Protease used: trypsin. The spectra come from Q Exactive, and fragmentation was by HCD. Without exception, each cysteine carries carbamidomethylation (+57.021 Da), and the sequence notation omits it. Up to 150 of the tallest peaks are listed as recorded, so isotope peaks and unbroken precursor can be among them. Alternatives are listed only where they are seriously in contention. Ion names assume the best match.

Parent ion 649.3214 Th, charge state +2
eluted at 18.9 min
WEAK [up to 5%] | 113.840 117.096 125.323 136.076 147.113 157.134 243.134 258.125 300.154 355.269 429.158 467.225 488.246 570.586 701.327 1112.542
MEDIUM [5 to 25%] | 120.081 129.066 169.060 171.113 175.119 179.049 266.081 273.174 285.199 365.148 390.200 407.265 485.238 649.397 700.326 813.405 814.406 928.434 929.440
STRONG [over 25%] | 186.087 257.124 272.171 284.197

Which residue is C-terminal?
Arginine [R].

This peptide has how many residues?
Residue count: 12.

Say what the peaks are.
* 272.17 = y2
* 257.12 = b3
* 186.09 = b2
* 700.33 = y6
* 928.43 = y8
* 169.06 = b2-NH3
* 273.17 = y2 isotope
* 813.41 = y7
* 929.44 = y8 isotope
* 175.12 = y1
* 485.24 = b5
* 814.41 = y7 isotope
* 429.16 = int(PDTD)
* 488.25 = y4
* 258.13 = b3 isotope
* 701.33 = y6 isotope
* 467.23 = b5-H2O
* 300.15 = int(AID)

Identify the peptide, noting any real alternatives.
GQAIDLPDTDPR
Conf.: 99%

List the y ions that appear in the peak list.
y1, y2, y4, y6, y7 and y8.

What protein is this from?
Purple acid phosphatase 15 (PAP15, Q9SFU3, Arabidopsis thaliana), residues 43 to 54 (shared; other genes: 3).

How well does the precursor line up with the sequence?
Since the calculated m/z is 649.3228, the error works out to -2.1 ppm.

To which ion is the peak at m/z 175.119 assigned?
m/z: 175.119 | Ion: y1 | Description: the last residue (R), charge 1+